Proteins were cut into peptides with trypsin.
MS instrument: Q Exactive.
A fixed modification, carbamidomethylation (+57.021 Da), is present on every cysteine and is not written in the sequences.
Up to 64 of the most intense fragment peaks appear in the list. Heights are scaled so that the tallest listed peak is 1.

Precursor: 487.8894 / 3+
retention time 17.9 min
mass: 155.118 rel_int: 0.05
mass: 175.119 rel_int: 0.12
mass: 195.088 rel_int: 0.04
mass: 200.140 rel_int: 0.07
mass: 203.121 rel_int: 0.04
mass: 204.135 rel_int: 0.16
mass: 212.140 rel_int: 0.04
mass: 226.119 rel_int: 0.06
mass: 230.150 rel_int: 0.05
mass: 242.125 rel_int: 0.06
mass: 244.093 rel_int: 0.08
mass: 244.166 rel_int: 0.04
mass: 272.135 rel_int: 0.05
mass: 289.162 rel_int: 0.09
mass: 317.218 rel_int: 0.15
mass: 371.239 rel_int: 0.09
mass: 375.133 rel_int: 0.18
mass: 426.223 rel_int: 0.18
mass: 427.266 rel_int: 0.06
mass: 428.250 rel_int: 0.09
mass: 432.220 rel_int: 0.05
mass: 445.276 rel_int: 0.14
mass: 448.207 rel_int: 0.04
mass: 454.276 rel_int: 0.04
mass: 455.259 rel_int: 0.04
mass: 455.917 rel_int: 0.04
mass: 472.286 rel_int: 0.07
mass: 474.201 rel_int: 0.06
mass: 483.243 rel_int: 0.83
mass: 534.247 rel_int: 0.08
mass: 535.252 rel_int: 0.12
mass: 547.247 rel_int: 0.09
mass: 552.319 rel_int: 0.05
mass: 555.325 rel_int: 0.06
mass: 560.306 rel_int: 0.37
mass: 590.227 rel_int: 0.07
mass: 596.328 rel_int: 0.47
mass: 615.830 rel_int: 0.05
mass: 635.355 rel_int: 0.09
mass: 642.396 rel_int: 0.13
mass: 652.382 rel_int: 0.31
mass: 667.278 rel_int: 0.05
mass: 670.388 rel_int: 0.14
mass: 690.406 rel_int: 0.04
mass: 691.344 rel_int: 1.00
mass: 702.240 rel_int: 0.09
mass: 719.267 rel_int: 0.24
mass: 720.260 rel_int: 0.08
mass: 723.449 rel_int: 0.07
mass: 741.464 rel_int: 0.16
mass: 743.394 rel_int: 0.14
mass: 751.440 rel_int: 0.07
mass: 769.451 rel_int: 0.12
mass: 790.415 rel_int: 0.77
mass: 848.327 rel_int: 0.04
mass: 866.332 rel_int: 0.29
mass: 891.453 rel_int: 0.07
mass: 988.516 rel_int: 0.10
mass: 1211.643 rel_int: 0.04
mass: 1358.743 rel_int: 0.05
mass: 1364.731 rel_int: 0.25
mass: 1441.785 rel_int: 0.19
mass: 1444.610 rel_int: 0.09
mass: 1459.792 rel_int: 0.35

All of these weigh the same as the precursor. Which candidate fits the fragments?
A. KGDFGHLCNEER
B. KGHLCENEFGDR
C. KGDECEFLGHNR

Option C: KGDECEFLGHNR.

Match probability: 99%
Explained peaks:
- y1, 175.12
- y4^2, 242.13
- y2-NH3, 272.14
- y2, 289.16
- y3, 426.22
- y4, 483.24
- b5, 590.23
- y5, 596.33
- y11^2, 667.28
- b6-NH3, 702.24
- b6, 719.27
- y6, 743.39
- b7-H2O, 848.33
- b7, 866.33
Likely also present: TKKNPTVMDQIGK/3 at m/z 487.27, with y2 204.14, b2 230.15, y3 317.22, y4 445.28, b4 472.29, y5 560.31, b6 670.39, y6 691.34, y7 790.42, y9 988.52, y12 1358.74